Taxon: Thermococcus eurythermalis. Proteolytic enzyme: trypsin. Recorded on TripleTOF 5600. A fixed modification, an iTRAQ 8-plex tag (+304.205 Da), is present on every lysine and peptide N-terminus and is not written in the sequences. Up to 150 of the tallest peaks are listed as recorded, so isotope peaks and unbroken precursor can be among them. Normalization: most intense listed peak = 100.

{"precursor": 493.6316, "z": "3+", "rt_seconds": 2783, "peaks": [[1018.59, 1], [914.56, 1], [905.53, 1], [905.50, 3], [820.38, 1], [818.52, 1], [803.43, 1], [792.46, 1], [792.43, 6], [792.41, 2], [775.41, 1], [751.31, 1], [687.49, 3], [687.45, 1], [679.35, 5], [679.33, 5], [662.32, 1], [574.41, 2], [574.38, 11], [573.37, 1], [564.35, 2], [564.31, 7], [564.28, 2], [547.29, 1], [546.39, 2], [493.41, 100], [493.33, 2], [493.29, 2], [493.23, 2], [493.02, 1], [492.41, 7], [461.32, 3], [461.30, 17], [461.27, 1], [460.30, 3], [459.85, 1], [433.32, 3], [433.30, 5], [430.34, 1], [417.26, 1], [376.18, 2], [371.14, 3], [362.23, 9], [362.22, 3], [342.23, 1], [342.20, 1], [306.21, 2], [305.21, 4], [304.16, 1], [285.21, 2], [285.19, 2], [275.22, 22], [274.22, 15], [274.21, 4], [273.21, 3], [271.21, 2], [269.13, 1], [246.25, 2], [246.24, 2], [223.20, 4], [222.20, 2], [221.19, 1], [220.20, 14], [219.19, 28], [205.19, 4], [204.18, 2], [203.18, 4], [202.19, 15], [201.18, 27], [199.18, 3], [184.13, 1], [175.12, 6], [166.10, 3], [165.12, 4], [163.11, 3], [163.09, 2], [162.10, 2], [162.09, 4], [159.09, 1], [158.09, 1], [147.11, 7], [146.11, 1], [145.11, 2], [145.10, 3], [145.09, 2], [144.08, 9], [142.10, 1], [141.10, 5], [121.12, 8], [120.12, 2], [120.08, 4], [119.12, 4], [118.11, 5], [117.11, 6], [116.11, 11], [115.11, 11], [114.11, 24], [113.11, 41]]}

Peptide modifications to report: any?
None to report.

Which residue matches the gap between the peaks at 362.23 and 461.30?
The gap comes to 99.07. The residue that fits is valine (V), residue mass 99.07.

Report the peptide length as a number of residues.
The peptide is 10 residues long.

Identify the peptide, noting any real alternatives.
GVILLDFIER
Posterior probability: 0.99
Not ruled out: nothing close

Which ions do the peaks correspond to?
- y1, 175.12
- y2, 304.16
- y4, 564.31
- y5, 679.35
- y6, 792.43
- y7, 905.50
- y8, 1018.59
- b1, 362.23
- b2, 461.30
- b3, 574.38
- y1-NH3, 158.09
- y4-NH3, 547.29
- y5-NH3, 662.32
- y6-NH3, 775.41
- a2, 433.30
- a3, 546.39
- LLD internal, 342.20
- tag ion, 305.21
- reporter, 113.11
- reporter, 114.11
- reporter, 115.11
- reporter, 116.11
- reporter, 117.11
- reporter, 118.11
- reporter, 119.12
- reporter, 120.12
- reporter, 121.12

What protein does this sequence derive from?
ATPase (TEU_03260, A0A097QSI4), residues 200 to 209.

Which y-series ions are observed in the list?
y1, y2, y4, y5, y6, y7 and y8.

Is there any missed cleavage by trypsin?
Missed cleavages: none.

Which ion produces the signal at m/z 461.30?
The peak at m/z 461.30 is the ion b2, which here means the first 2 residues (GV), charge 1+.